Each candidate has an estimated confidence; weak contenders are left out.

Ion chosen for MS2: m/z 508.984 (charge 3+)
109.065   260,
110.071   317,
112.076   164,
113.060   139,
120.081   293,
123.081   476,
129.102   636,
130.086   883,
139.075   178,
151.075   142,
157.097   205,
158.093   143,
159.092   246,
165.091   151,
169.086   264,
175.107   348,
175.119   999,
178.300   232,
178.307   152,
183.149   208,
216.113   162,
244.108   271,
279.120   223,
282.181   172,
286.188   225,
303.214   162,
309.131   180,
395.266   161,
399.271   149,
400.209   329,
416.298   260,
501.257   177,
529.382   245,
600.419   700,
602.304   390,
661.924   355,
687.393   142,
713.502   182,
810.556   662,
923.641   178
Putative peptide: TTGWRIPIALLKR 99%
Mods: none; Theoretical neutral mass: 1523.9300 Da; Bonds covered: 9 of 12; Protein: Transferrin-like domain-containing protein (O3P69_000894, A0AAW0UVA1); Protein positions: 855-867; Observed mass: 1523.930 Da; Stretches of unproven order: G3-R5
Assignments: y1 = 175.119, y5 = 600.419, y7 = 810.556, b5 = 602.304, y11++ = 661.924, a2 = 175.107, int. GWR = 400.209, int. GW = 244.108, y3 = 416.298, immonium W = 159.092, y4 = 529.382, y2-NH3 = 286.188, y6 = 713.502, y8 = 923.641, int. TGWR = 501.257, int. PIA = 282.181, y2 = 303.214, int. GW-CO = 216.113, int. IPIA = 395.266, y3-NH3 = 399.271, y1-NH3 = 158.093

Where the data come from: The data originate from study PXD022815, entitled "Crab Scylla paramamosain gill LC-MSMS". The sample analysed here came from Scylla paramamosain. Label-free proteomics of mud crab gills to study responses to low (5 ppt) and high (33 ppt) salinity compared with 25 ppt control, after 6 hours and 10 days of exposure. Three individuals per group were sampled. The proteins were cleaved with trypsin. Acquisition: HCD on Orbitrap Fusion Lumos.